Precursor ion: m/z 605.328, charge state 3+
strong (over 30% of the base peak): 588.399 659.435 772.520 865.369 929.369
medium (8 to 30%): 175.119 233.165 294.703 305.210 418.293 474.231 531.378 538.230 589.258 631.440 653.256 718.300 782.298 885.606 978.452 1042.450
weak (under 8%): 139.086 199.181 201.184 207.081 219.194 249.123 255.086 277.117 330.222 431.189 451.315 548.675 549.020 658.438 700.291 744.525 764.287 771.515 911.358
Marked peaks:
* 659.435 = b4+
* 772.520 = b5+
* 865.369 = y7-CH4SO+
* 588.399 = b3+
* 929.369 = y7+
* 782.298 = y6+
* 418.293 = b1+
* 653.256 = y5+
* 718.300 = y6-CH4SO+
* 978.452 = y8-CH4SO+
* 175.119 = y1+
* 589.258 = y5-CH4SO+
* 885.606 = b6+
* 1042.450 = y8+
* 631.440 = a4+
* 474.231 = y4-CH4SO+
* 538.230 = y4+
* 531.378 = b2+
* 305.210 = tag ion
* 249.123 = internal FE-CO
* 744.525 = a5+
* 764.287 = y6-H2O+
* 277.117 = internal FE
* 911.358 = y7-H2O+
Ranking:
- (+304.21)-ILGAILFEDTM(+15.99)DR: high, 99%
Calculated mass: 1812.9598 Da
Share of listed intensity explained: 86%
Taxon: Phaeodactylum tricornutum

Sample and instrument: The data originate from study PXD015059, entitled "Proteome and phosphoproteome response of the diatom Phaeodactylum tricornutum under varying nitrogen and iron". Organism of origin: Phaeodactylum tricornutum. Sample details: material: cells. Peptides were generated by digestion with trypsin. The measurements were made on LTQ Orbitrap Velos.